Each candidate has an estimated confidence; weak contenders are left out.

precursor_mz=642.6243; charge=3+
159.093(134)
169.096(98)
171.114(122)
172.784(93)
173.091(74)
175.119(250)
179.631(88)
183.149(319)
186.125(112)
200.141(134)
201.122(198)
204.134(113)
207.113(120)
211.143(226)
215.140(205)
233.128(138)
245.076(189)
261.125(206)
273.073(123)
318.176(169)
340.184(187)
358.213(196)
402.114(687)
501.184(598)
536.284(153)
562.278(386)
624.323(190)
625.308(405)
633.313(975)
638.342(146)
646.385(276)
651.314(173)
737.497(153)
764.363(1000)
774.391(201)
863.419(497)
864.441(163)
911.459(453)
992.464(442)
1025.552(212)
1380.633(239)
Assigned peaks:
y1	175.119
y4	562.278
y5	633.313
y6	764.363
y7	863.419
y8	992.464
y11	1380.633
int. PLE	340.184
Sequences that fit: {"GDYPLEC[Carbamidomethyl]VEVMANIC[Carbamidomethyl]R": "probable, 90%"}
Mods: carbamidomethylation on C7 and carbamidomethylation on C15
Theoretical neutral mass: 1924.8481 Da
Precursor error: +1.5 ppm
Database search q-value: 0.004

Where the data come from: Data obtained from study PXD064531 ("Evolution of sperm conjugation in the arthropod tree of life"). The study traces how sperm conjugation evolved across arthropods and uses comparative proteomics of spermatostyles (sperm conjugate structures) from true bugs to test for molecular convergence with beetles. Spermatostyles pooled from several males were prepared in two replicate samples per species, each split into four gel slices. Recorded for this sample: organism: Cuerna striata; material: spermatostyles (pooled from several males); extract: SDS-PAGE gel slice, in-gel tryptic digest; fraction: gel slice 3. Cleavage enzyme: trypsin. What were the spectra measured on? Orbitrap Fusion Lumos.